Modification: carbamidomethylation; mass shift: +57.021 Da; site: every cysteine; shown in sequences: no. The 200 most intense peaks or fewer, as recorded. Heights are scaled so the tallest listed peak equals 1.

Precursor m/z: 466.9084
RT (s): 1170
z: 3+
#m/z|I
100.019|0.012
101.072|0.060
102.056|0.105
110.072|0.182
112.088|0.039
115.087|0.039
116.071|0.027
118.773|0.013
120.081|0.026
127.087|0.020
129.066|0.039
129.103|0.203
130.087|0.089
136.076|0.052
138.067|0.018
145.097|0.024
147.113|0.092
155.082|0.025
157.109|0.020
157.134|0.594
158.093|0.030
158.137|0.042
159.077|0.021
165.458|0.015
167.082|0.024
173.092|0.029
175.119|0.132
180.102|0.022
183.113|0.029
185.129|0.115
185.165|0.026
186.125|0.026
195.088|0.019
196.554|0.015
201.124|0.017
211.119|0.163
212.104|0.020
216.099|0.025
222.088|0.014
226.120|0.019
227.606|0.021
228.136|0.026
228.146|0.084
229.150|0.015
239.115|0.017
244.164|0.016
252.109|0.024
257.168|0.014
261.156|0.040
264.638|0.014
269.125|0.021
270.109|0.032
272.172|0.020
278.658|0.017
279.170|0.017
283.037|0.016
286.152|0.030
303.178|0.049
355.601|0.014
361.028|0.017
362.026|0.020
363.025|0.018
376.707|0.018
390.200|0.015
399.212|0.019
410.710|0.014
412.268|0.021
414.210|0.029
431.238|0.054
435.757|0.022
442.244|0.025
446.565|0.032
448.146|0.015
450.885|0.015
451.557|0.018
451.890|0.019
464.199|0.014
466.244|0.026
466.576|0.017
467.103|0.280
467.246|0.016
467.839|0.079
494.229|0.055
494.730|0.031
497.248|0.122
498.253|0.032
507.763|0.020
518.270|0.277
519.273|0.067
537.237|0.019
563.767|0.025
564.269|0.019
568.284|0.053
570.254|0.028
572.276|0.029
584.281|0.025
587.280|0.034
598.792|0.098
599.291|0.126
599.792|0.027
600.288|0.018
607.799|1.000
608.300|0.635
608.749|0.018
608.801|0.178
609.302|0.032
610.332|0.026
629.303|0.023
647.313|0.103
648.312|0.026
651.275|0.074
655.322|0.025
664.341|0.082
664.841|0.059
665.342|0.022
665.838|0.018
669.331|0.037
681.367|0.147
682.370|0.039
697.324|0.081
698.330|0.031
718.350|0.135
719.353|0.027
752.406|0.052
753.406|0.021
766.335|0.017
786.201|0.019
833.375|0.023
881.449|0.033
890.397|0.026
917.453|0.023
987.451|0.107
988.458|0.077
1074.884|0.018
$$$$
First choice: AIARPGDAESQQR
Conf.: near certain
Calculated mass: 1397.7011 Da
Mass error: +1.6 ppm
Intensity explained: 64%
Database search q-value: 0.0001
Organism: Sparus aurata
Neutral mass: 1397.703 Da
Labelled peaks:
* 101.072 = Imm-Q
* 102.056 = Imm-E
* 112.088 = Imm-R-17
* 127.087 = internal PG-28
* 155.082 = internal PG
* 157.109 = y1-18
* 157.134 = a2
* 158.093 = y1-17
* 158.137 = a2 isotope
* 175.119 = y1
* 185.129 = b2
* 216.099 = internal SQ
* 228.146 = internal AR
* 229.150 = internal AR isotope
* 270.109 = internal PGD
* 286.152 = y2-17
* 303.178 = y2
* 376.707 = b8^2+
* 412.268 = b4
* 414.210 = y3-17
* 431.238 = y3
* 494.229 = y9^2+
* 494.730 = y9^2+ isotope
* 518.270 = y4
* 519.273 = y4 isotope
* 563.767 = y10-17^2+
* 564.269 = y10-17^2+ isotope
* 572.276 = y10^2+
* 598.792 = y11-18^2+
* 599.291 = y11-17^2+
* 599.792 = y11-17^2+ isotope
* 600.288 = y11-17^2+ 2nd isotope
* 607.799 = y11^2+
* 608.300 = y11^2+ isotope
* 608.801 = y11^2+ 2nd isotope
* 609.302 = y11^2+ 3rd isotope
* 629.303 = y5-18
* 647.313 = y5
* 648.312 = y5 isotope
* 664.341 = y12^2+
* 664.841 = y12^2+ isotope
* 665.342 = y12^2+ 2nd isotope
* 665.838 = y12^2+ 3rd isotope
* 681.367 = b7
* 682.370 = b7 isotope
* 718.350 = y6
* 719.353 = y6 isotope
* 752.406 = b8
* 753.406 = b8 isotope
* 833.375 = y7
* 881.449 = b9
* 890.397 = y8
* 987.451 = y9
* 988.458 = y9 isotope

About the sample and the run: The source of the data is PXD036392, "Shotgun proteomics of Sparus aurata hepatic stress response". The specimen is from Sparus aurata. The sample: material: liver; trial: overcrowding; time: 54 days. Protease: trypsin. Acquired on Q Exactive.